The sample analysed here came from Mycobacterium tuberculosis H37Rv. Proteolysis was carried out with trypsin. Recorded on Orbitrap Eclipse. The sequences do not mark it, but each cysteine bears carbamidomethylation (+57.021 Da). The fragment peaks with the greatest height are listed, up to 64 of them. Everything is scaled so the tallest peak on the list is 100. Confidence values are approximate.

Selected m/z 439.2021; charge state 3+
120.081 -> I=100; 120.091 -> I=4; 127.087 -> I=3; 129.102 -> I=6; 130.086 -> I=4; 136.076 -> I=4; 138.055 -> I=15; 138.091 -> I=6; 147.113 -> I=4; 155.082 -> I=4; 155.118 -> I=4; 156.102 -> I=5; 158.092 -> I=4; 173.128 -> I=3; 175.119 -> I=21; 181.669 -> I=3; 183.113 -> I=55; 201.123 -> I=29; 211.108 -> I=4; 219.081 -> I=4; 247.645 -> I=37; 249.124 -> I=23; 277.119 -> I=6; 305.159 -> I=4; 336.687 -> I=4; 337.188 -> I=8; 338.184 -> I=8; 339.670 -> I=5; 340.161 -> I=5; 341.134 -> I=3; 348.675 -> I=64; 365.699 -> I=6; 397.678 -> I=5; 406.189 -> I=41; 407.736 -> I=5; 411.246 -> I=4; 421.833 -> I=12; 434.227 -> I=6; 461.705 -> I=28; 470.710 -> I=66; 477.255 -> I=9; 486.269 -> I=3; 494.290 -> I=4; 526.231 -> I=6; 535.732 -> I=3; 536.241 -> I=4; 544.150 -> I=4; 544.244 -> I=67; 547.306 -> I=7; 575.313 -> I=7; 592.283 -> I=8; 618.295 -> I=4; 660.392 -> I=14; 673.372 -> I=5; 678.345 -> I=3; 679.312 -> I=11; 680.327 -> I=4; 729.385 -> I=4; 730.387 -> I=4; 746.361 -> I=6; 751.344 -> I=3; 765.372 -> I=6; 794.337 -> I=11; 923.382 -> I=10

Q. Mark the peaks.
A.
175.119	y1
338.184	y2
247.645	y3++
305.159	y4++
348.675	y5++
406.189	y6++
470.710	y7++
544.244	y8++
158.092	y1-NH3
477.255	y3-NH3
592.283	y4-NH3
679.312	y5-NH3
339.670	y5-H2O++
340.161	y5-NH3++
794.337	y6-NH3
397.678	y6-NH3++
923.382	y7-NH3
461.705	y7-H2O++
535.732	y8-NH3++
211.108	b2-H2O
201.123	a2
249.124	internal FE-CO
277.119	internal FE
120.081	imm F
136.076	imm Y

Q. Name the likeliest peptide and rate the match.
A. EVFEDSDRYR - near certain

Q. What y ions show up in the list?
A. y1, y2, y3, y4, y5, y6, y7 and y8.

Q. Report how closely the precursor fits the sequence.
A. Computed m/z 439.2020, giving +0.3 ppm error.

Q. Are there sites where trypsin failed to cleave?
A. After R8; 1 in total.